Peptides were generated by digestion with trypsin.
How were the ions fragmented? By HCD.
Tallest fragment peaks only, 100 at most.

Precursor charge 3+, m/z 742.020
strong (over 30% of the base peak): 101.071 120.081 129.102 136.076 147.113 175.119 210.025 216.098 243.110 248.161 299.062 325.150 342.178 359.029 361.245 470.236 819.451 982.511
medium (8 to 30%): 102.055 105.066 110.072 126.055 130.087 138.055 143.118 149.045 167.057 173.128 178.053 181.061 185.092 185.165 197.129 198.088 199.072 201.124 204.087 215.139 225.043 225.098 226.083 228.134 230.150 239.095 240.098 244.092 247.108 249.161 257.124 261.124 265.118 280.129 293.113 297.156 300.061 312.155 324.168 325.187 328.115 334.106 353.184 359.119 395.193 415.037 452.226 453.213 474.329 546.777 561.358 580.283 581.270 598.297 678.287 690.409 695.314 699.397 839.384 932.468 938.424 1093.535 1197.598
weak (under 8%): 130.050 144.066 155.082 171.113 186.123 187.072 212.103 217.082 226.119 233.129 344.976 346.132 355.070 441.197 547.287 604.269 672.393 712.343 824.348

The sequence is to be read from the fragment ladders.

The precursor is at m/z 742.020, its charge is 3+, and its neutral mass is 2223.038 Da.

y ladder, starting at 19.018 for water plus a proton, read from the C-terminus:
y1 147.113: +128.095 = K
y2 248.161: +101.048 = T
y3 361.245: +113.084 = L/I
y4 474.329: +113.084 = L/I
y5 561.358: +87.029 = S
y6 690.409: +129.051 = E
y7 819.451: +129.042 = E
y8 982.511: +163.060 = Y
y10 1197.598: +215.087 = tentatively N + T, or Q + S, order unknown
How far from the last y ion to MH+? 1026.45 = a stretch of undetermined residues

b ions read from the N-terminal end; the starting point is a proton (1.007):
b2 243.110: +242.103 = tentatively N + Q, order unknown
b3 342.178: +99.068 = V
b4 470.236: +128.058 = Q
b5 598.297: +128.061 = Q
b6 712.343: +114.046 = N

b 712.343 plus y 1197.598 differs from the neutral mass plus two protons by 315.11 = tentatively E + W, order unknown

Putting the steps together: <242.103>VQQN<315.11><215.087>YEESLLTK. This is not a full sequence. L stands for leucine or isoleucine, which have the same mass.

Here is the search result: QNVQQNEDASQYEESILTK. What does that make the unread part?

QN weighs 242.102, for the gap of 242.103.
EDA weighs 315.107, for the gap of 315.11.
SQ weighs 215.091, for the gap of 215.087.
The peptide's calculated mass is 2223.029 Da.

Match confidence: 99%
Explained peaks:
m/z 101.071: a1
m/z 102.055: immonium E
m/z 129.102: y1-H2O
m/z 130.087: y1-NH3
m/z 136.076: immonium Y
m/z 147.113: y1
m/z 173.128: int. SI-CO
m/z 187.072: int. DA
m/z 197.129: int. LT-H2O
m/z 198.088: int. SQ-H2O
m/z 199.072: int. ES-H2O
m/z 201.124: int. SI
m/z 215.139: int. LT
m/z 216.098: int. SQ
m/z 217.082: int. ES
m/z 225.098: b2-H2O
m/z 226.083: b2-NH3
m/z 228.134: int. VQ
m/z 230.150: y2-H2O
m/z 243.110: b2
m/z 244.092: int. NE
m/z 248.161: y2
m/z 257.124: int. QQ
m/z 265.118: int. YE-CO
m/z 293.113: int. YE
m/z 324.168: b3-H2O
m/z 325.150: b3-NH3
m/z 342.178: b3
m/z 359.119: int. NED
m/z 361.245: y3
m/z 452.226: b4-H2O
m/z 453.213: b4-NH3
m/z 470.236: b4
m/z 474.329: y4
m/z 546.777: y9-H2O²⁺
m/z 561.358: y5
m/z 580.283: b5-H2O
m/z 581.270: b5-NH3
m/z 598.297: b5
m/z 672.393: y6-H2O
m/z 690.409: y6
m/z 695.314: b6-NH3
m/z 712.343: b6
m/z 819.451: y7
m/z 824.348: b7-NH3
m/z 982.511: y8
m/z 1093.535: y9-NH3
m/z 1197.598: y10